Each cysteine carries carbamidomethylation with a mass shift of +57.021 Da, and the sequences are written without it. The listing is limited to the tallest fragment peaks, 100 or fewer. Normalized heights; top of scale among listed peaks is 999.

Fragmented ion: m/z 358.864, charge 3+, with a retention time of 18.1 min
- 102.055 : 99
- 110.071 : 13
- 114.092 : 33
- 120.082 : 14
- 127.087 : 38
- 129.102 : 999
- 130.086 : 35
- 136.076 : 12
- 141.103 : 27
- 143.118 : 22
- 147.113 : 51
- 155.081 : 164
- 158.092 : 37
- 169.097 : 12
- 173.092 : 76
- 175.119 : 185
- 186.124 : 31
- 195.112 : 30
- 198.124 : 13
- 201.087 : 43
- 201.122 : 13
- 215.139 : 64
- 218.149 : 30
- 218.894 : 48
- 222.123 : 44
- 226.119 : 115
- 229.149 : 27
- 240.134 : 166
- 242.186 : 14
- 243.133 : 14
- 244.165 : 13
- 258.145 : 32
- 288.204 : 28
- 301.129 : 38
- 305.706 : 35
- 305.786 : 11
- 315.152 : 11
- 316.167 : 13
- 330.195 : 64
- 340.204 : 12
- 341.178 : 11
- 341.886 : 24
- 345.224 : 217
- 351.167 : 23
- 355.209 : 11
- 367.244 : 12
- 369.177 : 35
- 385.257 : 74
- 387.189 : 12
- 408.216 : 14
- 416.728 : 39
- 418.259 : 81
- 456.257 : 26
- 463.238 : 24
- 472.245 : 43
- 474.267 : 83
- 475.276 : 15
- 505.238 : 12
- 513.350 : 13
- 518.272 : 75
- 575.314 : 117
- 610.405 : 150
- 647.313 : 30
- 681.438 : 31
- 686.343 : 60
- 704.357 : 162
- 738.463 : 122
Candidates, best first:
1. LEKETEGLR	0.99
Formula: C45H79N13O17
Monoisotopic mass: 1073.5717 Da
Bonds covered: 7 of 8
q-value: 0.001
From protein: Apolipoprotein A-I (APOA1, P02647)
Residues: 99-107
Order not shown by the fragments: L1-E2
Marked peaks: imm(E) = 102.055 | y1-NH3 = 158.092 | y1 = 175.119 | a2 = 215.139 | b2 = 243.133 | y2 = 288.204 | y3 = 345.224 | EKE-H2O internal = 369.177 | EKE internal = 387.189 | y7-NH3++ = 408.216 | y7++ = 416.728 | y4-H2O = 456.257 | y8-H2O++ = 472.245 | y4 = 474.267 | y5 = 575.314 | y6-H2O = 686.343 | y6 = 704.357

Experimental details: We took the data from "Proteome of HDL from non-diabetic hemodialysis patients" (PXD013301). The sample material stems from Homo sapiens. Sample conditions: material: HDL from plasma; clinical group: hemodialysis, non-diabetic. Proteins were subjected to digestion with trypsin. The spectra were recorded on Q Exactive.